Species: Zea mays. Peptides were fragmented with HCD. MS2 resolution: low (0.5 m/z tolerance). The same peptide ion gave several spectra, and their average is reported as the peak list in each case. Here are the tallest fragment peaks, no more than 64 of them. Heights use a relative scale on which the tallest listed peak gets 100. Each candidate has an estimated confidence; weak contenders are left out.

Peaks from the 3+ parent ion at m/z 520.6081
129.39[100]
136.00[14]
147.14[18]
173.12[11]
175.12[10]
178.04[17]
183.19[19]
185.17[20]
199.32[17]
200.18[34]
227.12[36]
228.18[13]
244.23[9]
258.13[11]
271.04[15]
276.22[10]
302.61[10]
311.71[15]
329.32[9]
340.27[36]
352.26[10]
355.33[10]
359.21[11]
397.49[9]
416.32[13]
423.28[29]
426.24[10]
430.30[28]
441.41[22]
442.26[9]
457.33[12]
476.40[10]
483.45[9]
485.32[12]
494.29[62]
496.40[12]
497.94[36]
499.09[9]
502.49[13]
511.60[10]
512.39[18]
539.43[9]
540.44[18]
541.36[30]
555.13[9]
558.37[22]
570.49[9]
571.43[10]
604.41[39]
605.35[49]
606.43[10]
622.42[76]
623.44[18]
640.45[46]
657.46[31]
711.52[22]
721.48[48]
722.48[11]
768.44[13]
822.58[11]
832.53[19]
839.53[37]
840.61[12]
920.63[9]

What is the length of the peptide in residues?
Its length is 14 residues.

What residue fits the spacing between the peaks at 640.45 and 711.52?
The difference is 71.07, which corresponds to alanine (A), residue mass 71.04.

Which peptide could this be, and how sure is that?
AKPELTAQVQAM(+15.99)EK (0.99)

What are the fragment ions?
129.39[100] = ?
136.00[14] = ?
147.14[18] = y_1
173.12[11] = ?
175.12[10] = ?
178.04[17] = ?
183.19[19] = b_2-NH3
185.17[20] = ?
199.32[17] = ?
200.18[34] = b_2
227.12[36] = ?
228.18[13] = ?
244.23[9] = ?
258.13[11] = ?
271.04[15] = ?
276.22[10] = y_2
302.61[10] = ?
311.71[15] = ?
329.32[9] = ?
340.27[36] = ?
352.26[10] = ?
355.33[10] = ?
359.21[11] = ?
397.49[9] = ?
416.32[13] = ?
423.28[29] = y_3
426.24[10] = b_4
430.30[28] = ?
441.41[22] = ?
442.26[9] = ?
457.33[12] = ?
476.40[10] = ?
483.45[9] = ?
485.32[12] = ?
494.29[62] = y_4
496.40[12] = ?
497.94[36] = ?
499.09[9] = ?
502.49[13] = ?
511.60[10] = y_9++
512.39[18] = ?
539.43[9] = b_5
540.44[18] = ?
541.36[30] = ?
555.13[9] = ?
558.37[22] = ?
570.49[9] = ?
571.43[10] = ?
604.41[39] = ?
605.35[49] = y_5-NH3
606.43[10] = y_5-NH3 13C
622.42[76] = y_5
623.44[18] = ?
640.45[46] = b_6
657.46[31] = ?
711.52[22] = b_7
721.48[48] = y_6
722.48[11] = y_6 13C
768.44[13] = ?
822.58[11] = ?
832.53[19] = ?
839.53[37] = b_8
840.61[12] = b_8 13C
920.63[9] = y_8 or b_9-H2O

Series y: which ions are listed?
y1, y2, y3, y4, y5, y6 and y9.

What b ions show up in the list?
b2, b4, b5, b6, b7 and b8.

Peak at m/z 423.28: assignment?
The m/z 423.28 peak is y_3, meaning the last 3 residues (MEK), charge 1+.